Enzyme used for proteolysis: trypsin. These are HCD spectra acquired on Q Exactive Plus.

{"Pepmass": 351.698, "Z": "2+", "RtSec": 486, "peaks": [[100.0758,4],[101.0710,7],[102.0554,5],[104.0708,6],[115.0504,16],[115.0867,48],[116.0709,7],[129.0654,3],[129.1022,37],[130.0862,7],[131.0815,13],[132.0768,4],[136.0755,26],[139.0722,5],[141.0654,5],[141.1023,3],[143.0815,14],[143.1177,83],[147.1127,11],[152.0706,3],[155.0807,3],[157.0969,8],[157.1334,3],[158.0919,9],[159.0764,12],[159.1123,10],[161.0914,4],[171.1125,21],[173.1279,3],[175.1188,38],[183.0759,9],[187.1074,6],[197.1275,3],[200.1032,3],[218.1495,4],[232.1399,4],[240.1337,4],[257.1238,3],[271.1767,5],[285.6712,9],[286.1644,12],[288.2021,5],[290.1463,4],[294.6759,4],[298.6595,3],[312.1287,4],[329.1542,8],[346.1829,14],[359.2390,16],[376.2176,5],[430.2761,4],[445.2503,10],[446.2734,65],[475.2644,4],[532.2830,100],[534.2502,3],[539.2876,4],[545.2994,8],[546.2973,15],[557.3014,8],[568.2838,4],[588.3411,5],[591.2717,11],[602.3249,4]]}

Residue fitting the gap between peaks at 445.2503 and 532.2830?
The difference is 87.0327, which corresponds to serine (S), residue mass 87.0320.

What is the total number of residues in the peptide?
7 residues long.

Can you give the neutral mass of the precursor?
From (m/z − 1.00728) × 2 we get 701.381 Da.

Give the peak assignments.
- 175.1188: y1
- 232.1399: y2
- 346.1829: y3
- 445.2503: y4
- 532.2830: y5
- 171.1125: b2
- 158.0919: y1-NH3
- 329.1542: y3-NH3
- 240.1337: b3-H2O
- 143.1177: a2

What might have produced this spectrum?
AVSVNGR (prob. 95%)

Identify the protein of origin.
CSN8/PSMD8/EIF3K domain-containing protein (AXG93_48s1030, A0A176VXY0), residues 2 to 8.

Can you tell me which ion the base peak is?
At m/z 532.2830: y5, corresponding to the last 5 residues (SVNGR), charge 1+.